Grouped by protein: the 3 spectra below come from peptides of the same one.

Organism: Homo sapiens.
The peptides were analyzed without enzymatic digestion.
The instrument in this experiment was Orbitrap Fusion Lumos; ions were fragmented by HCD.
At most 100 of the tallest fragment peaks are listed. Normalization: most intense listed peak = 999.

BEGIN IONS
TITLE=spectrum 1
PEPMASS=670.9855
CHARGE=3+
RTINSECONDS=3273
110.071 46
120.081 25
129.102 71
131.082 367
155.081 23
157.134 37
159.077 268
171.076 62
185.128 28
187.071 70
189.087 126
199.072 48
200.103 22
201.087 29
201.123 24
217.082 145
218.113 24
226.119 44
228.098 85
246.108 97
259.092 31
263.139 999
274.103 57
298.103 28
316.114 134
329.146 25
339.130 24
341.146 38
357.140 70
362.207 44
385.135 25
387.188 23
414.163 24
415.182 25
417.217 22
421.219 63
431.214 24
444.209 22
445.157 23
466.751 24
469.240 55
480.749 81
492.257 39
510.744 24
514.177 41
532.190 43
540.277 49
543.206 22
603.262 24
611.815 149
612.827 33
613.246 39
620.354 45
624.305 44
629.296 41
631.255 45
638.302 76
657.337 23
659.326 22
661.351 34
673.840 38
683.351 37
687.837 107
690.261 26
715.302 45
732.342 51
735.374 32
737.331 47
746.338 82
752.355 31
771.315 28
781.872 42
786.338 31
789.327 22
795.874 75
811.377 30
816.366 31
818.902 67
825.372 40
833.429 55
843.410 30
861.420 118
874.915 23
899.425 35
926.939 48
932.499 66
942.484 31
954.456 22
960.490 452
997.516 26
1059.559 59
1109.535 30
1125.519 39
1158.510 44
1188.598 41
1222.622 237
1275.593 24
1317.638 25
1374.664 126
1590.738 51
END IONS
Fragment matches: 263.14 y2, 362.21 y3, 683.35 y6, 997.52 y9, 1222.62 y11, 611.82 y11^2, 661.35 y12^2, 818.90 y15^2, 926.94 y17^2, 159.08 b2, 246.11 b3, 690.26 b7, 789.33 b8, 825.37 b16^2, 874.92 b17^2, 781.87 y14-NH3^2, 228.10 b3-H2O, 357.14 b4-H2O, 414.16 b5-H2O, 543.21 b6-H2O, 771.32 b8-H2O, 816.37 b16-H2O^2, 131.08 a2, 218.11 a3, 187.07 int(EG), 189.09 int(SE-CO), 199.07 int(SE-H2O), 217.08 int(SE), 226.12 int(PQ), 259.09 int(EE), 274.10 int(SEG), 298.10 int(EGE-H2O), 316.11 int(EGE), 341.15 int(PQD), 415.18 int(GEEV), 421.22 int(PSHV), 445.16 int(EGEE), 469.24 int(PQDK), 540.28 int(PQDKA), 110.07 immonium H, 120.08 immonium F
Peptide matches:
1. SASEGEEVPQDKAPSHVPF	99%
Probably mixed in: LAGEYDHLPEQA, 2+, precursor 671.82. Ions: 185.13 b2, 444.21 y4, 786.34 b7, 899.43 b8, 1125.52 b10, 1158.51 y10

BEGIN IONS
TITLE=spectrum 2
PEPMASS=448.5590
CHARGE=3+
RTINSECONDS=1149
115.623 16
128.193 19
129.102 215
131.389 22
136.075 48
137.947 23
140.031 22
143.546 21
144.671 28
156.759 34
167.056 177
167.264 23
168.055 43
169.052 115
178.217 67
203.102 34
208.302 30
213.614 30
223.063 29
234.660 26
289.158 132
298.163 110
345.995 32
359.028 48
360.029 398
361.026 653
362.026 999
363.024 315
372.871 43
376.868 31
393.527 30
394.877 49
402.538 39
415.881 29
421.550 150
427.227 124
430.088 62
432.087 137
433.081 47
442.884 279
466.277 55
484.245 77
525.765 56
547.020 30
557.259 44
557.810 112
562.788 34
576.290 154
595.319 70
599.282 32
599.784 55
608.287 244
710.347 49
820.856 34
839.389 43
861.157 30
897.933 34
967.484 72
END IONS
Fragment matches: 466.28 y3, 595.32 y4, 298.16 y4^2, 710.35 y5, 839.39 y6, 967.48 y7, 484.25 y7^2, 608.29 y9^2, 289.16 y4-H2O^2, 576.29 y9-CH4SO^2, 599.28 y9-H2O^2, 427.23 prec-CH4SO^3, 442.88 prec-NH3^3, 136.08 immonium Y
Peptide matches:
1. KTM(ox)KEDEKRY	99%

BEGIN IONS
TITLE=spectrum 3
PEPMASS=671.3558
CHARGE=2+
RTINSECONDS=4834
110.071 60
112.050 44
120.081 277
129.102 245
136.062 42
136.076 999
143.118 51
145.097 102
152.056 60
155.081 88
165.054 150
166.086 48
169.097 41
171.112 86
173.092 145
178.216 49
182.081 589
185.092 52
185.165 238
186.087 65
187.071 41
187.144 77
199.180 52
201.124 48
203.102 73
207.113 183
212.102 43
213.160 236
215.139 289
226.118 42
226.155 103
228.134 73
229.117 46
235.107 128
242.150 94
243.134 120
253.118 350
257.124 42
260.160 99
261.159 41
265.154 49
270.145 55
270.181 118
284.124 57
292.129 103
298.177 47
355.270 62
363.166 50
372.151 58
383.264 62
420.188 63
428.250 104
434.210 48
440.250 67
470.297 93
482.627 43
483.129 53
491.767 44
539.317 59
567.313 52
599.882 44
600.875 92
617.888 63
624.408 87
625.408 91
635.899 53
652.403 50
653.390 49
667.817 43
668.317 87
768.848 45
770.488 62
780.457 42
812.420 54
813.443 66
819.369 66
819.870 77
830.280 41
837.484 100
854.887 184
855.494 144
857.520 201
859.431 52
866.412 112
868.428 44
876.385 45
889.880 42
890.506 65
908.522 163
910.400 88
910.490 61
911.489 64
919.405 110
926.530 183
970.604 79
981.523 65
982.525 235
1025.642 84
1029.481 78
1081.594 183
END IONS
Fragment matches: 182.08 y1, 253.12 y2, 213.16 b2, 270.18 b3, 383.26 b4, 470.30 b5, 855.49 b10, 926.53 b11, 235.11 y2-H2O, 652.40 b7-H2O, 780.46 b9-H2O, 837.48 b10-H2O, 908.52 b11-H2O, 185.17 a2, 355.27 a4, 186.09 int(GAG), 228.13 int(VGA), 257.12 int(GAGA), 292.13 int(GAY), 363.17 int(AGAY), 136.08 immonium Y
Peptide matches:
1. IVGLSTVGAGAYAY	99%

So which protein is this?
Apoptosis-inducing factor 1, mitochondrial (AIFM1, O95831).

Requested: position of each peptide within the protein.
IVGLSTVGAGAYAY (72-85), KTMKEDEKRY (86-95), SASEGEEVPQDKAPSHVPF (116-134).

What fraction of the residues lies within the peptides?
Together they cover 43 out of 613 residues (7%).